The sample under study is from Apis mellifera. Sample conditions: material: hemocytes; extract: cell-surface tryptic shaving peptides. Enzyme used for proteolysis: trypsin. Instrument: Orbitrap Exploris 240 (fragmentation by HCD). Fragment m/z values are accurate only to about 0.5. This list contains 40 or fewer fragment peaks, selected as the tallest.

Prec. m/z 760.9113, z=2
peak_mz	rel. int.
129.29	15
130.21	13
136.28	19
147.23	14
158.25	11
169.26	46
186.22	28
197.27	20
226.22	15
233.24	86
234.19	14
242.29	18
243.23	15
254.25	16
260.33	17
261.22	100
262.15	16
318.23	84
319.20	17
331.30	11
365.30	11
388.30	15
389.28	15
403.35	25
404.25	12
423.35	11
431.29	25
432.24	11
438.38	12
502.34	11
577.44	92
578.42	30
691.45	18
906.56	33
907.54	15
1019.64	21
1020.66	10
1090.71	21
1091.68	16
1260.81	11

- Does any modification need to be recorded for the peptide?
  Yes. The peptide carries the following: oxidation on M1.

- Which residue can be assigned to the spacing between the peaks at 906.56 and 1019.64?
  The spacing comes out at 113.08. That corresponds to leucine or isoleucine (L/I), residue mass 113.08.

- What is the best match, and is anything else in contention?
  1. M(+15.99)LGLALSQNPGYLK (confidence 99%)

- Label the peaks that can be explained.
    136.28 Y immonium
  147.23 y1
  233.24 a2
  242.29 y2-H2O
  260.33 y2
  261.22 b2
  318.23 b3
  403.35 a4
  423.35 y3
  431.29 b4
  502.34 b5
  577.44 y5
  578.42 y5 13C
  691.45 y6
  906.56 y8
  907.54 y8 13C
  1019.64 y9
  1020.66 y9 13C
  1090.71 y10
  1091.68 y10 13C
  1260.81 y12